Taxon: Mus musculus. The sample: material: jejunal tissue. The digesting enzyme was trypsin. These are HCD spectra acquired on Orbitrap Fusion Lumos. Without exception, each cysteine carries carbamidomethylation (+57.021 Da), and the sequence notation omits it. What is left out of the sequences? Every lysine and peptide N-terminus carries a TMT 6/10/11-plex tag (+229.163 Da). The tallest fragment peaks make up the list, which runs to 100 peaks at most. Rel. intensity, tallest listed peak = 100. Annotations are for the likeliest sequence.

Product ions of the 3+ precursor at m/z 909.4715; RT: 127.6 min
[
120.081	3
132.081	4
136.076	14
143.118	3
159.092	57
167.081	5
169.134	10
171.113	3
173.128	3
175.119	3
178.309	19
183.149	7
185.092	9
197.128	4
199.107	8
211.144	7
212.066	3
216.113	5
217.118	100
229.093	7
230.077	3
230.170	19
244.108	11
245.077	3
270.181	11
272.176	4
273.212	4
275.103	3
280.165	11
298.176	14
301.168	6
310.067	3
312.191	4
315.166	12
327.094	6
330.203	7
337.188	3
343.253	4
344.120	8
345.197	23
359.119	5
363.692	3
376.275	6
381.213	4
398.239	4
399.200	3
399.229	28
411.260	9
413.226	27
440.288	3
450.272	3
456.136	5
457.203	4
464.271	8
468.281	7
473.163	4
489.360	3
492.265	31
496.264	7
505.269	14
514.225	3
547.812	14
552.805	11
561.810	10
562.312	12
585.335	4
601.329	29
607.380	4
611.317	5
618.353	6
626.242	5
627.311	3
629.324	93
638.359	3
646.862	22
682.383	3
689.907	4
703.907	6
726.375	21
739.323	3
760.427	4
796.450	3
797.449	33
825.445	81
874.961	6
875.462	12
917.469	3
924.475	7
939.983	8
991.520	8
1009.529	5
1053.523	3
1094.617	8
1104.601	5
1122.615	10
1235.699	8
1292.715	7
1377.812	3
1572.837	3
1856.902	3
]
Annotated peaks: 120.081 -> imm F, 136.076 -> imm Y, 143.118 -> int IG-CO, 159.092 -> imm W, 167.081 -> int PS-H2O, 169.134 -> int PV-CO, 171.113 -> int IG, 183.149 -> int LP-CO, 185.092 -> int PS, 197.128 -> int PV, 199.107 -> y2-H2O, 211.144 -> int LP, 216.113 -> int GW-CO, 217.118 -> y2, 229.093 -> int NN, 230.077 -> int ND, 230.170 -> intact tag, 244.108 -> int GW, 245.077 -> int DE, 280.165 -> int PSI-H2O, 298.176 -> int PSI, 312.191 -> y3-H2O, 315.166 -> b3(2+), 330.203 -> y3, 344.120 -> int NND, 345.197 -> b1, 359.119 -> int NDE, 363.692 -> b4(2+), 381.213 -> int PVPS, 398.239 -> int IGIN, 399.200 -> int GINN, 411.260 -> int PSII, 413.226 -> b5(2+), 457.203 -> int INND, 464.271 -> a2, 468.281 -> int PSIIG, 473.163 -> int NNDE, 492.265 -> b2, 496.264 -> b7-H2O(2+), 505.269 -> b7(2+), 552.805 -> b8-H2O(2+), 561.810 -> b8(2+), 562.312 -> b8(2+) M+1, 601.329 -> a3, 607.380 -> int PVPSII, 611.317 -> b3-H2O, 618.353 -> b9(2+), 629.324 -> b3, 646.862 -> b10(2+), 726.375 -> b4, 760.427 -> b12(2+), 797.449 -> a5, 825.445 -> b5, 874.961 -> b14(2+), 875.462 -> b14(2+) M+1, 991.520 -> b7-H2O, 1009.529 -> b7, 1094.617 -> a8, 1104.601 -> b8-H2O, 1122.615 -> b8, 1235.699 -> b9, 1292.715 -> b10
Best match: DFHPVPSIIGINNDEYGWILPT
Match confidence: 99%
Intensity explained: 81%
Cleavages seen: 13 of 21
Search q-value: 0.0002
Protein match: Pyrethroid hydrolase Ces2e (Ces2e, Q8BK48)
Organism: Mus musculus
Order not fixed by the main ion series: P6-S7, I11-N12, N13-D14, E15-I19, P21-T22